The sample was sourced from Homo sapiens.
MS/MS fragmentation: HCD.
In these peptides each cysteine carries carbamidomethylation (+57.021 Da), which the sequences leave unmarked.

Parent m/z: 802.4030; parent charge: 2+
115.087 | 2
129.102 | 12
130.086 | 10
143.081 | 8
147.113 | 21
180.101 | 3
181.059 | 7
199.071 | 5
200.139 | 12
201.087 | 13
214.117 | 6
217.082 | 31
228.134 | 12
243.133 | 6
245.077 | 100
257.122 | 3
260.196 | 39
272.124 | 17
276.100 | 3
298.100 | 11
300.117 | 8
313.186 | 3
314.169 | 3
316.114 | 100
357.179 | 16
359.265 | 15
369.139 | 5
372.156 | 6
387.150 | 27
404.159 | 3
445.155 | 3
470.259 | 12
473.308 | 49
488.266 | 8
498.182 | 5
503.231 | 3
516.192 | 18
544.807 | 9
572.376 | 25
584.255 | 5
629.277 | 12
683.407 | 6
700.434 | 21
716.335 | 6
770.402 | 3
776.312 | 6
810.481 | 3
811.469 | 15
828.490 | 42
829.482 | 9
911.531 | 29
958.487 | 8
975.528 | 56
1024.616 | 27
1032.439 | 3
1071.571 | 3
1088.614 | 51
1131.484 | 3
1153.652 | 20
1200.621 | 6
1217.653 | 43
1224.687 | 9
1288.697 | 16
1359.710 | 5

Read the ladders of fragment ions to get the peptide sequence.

Precursor m/z = 802.4030, charge = 2+, neutral mass = 1602.791 Da.

y fragments, read from the C-terminus, starting with one water and one proton (19.018):
y1 147.113: +128.095 = K
y2 260.196: +113.083 = L/I
y3 359.265: +99.069 = V
y4 473.308: +114.043 = N
y5 572.376: +99.068 = V
y6 700.434: +128.058 = Q
y7 828.490: +128.056 = Q
y8 975.528: +147.038 = M(+15.99)
y9 1088.614: +113.086 = L/I
y10 1217.653: +129.039 = E
y11 1288.697: +71.044 = A
MH+ exceeds the last y ion by 315.10, corresponding to an open gap

The b ladder begins at 1.007 (a proton) and is read from the N-terminus:
b2 245.077: +244.070 = maybe D + E, or M(+15.99) + P; order not shown
b3 316.114: +71.037 = A
b4 387.150: +71.036 = A
b5 516.192: +129.042 = E
b6 629.277: +113.085 = L/I
b7 776.312: +147.035 = M(+15.99)

Partial sequence: <gap 244.070>AAELM[Oxidation]QQVNVLK. L = Leu or Ile.

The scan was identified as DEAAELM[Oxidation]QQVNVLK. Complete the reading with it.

The gap of 244.070 is DE, calculated 244.070.
The peptide's calculated mass is 1602.792 Da.

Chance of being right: 99%
Peak identities:
- y1, 147.113
- y2, 260.196
- y3, 359.265
- y4, 473.308
- y5, 572.376
- y6, 700.434
- y7, 828.490
- y8, 975.528
- y8^2+, 488.266
- y9, 1088.614
- y9^2+, 544.807
- y10, 1217.653
- y11, 1288.697
- b2, 245.077
- b3, 316.114
- b4, 387.150
- b5, 516.192
- b6, 629.277
- b7, 776.312
- y1-18, 129.102
- y1-17, 130.086
- y6-17, 683.407
- y7-17, 811.469
- y8-64, 911.531
- y9-64, 1024.616
- y10-64, 1153.652
- y10-17, 1200.621
- y11-64, 1224.687
- b3-18, 298.100
- b4-18, 369.139
- b5-18, 498.182
- a2, 217.082
- precursor-64^2+, 770.402
- internal-AA-28, 115.087
- internal-AA, 143.081
- internal-QV-28, 200.139
- internal-EA, 201.087
- internal-VN, 214.117
- internal-QV, 228.134
- internal-EL, 243.133
- internal-QQ, 257.122
- internal-EAA, 272.124
- internal-M[Oxidation]Q, 276.100
- internal-VNV, 313.186
- internal-AEL, 314.169
- internal-M[Oxidation]QQ, 404.159
- internal-M[Oxidation]QQV, 503.231